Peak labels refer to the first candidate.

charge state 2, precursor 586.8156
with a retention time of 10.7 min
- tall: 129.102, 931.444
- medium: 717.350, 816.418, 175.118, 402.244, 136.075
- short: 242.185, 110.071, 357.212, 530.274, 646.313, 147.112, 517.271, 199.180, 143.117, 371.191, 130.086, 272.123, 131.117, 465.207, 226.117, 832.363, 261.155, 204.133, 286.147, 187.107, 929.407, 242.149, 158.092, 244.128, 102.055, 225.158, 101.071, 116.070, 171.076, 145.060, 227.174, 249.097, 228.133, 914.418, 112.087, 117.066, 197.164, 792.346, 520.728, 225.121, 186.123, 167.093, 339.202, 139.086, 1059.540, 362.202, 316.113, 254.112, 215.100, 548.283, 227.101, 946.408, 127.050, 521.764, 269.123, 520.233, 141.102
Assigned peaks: y1 +R = 175.12; y3 +VQ = 402.24; y4 +D = 517.27; y5 +E = 646.31; y6 +A = 717.35; y7 +V = 816.42; y8 +D = 931.44; y9 +K = 1059.54; y9 2+ = 530.27; b2 +LK = 242.19; b3 +D = 357.21; y1-NH3 = 158.09; y2-NH3 = 286.15; y8-NH3 = 914.42; y9-NH3 2+ = 521.76; b2-NH3 = 225.16; b3-H2O = 339.20; internal AED = 316.11; imm. Q = 101.07; imm. E = 102.06; imm. R-NH3 = 112.09
Proposed peptides: {"LKDVAEDVQR": 0.99}
Modified residues: none
Formula: C49H85N15O18
Monoisotopic mass: 1171.6197 Da
Precursor error: -2.6 ppm
Intensity explained: 42%
Cleavages seen: 8 of 9
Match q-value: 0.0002
Measured neutral mass: 1171.617 Da
Residues the ladder does not order: V8-Q9

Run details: The protease used was trypsin. The mass spectrometer used was Q Exactive HF, with HCD as the fragmentation method.